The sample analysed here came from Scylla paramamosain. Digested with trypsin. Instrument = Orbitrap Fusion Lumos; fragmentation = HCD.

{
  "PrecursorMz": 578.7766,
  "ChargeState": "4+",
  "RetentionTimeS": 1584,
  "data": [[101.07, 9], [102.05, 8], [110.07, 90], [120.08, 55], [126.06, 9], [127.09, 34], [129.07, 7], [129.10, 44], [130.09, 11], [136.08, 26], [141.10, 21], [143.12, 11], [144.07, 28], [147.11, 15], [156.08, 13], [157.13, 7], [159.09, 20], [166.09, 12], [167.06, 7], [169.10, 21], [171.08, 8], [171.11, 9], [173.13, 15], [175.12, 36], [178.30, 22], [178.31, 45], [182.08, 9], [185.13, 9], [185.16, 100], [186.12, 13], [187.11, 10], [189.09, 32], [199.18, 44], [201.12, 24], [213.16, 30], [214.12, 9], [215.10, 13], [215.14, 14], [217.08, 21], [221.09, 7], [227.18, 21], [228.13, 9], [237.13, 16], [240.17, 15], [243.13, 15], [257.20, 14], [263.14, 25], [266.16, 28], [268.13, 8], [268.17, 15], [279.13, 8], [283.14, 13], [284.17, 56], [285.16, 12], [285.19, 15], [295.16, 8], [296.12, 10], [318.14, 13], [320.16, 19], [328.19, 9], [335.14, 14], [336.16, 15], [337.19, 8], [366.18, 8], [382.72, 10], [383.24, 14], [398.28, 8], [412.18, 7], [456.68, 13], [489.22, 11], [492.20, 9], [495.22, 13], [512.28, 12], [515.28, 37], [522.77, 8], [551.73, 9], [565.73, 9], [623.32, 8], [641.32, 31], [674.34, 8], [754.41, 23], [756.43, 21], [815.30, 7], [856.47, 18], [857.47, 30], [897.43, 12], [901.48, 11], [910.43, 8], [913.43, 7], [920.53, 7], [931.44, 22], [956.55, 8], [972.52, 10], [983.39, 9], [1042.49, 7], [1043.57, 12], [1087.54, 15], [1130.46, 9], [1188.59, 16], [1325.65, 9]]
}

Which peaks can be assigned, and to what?
m/z 147.11: y1
m/z 284.17: y2
m/z 383.24: y3
m/z 512.28: y4
m/z 641.32: y5
m/z 754.41: y6
m/z 901.48: y7
m/z 972.52: y8
m/z 1087.54: y9
m/z 1188.59: y10
m/z 1325.65: y11
m/z 213.16: b2
m/z 328.19: b3
m/z 129.10: y1-18
m/z 130.09: y1-17
m/z 266.16: y2-18
m/z 623.32: y5-18
m/z 185.16: a2
m/z 283.14: internal-PAN
m/z 366.18: internal-EVH
m/z 412.18: internal-PANE
m/z 495.22: internal-EEVH
m/z 102.05: immonium E
m/z 110.07: immonium H
m/z 120.08: immonium F

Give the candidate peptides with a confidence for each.
IVDTPANEM(ox)HTDAFIEEVHK [0.99]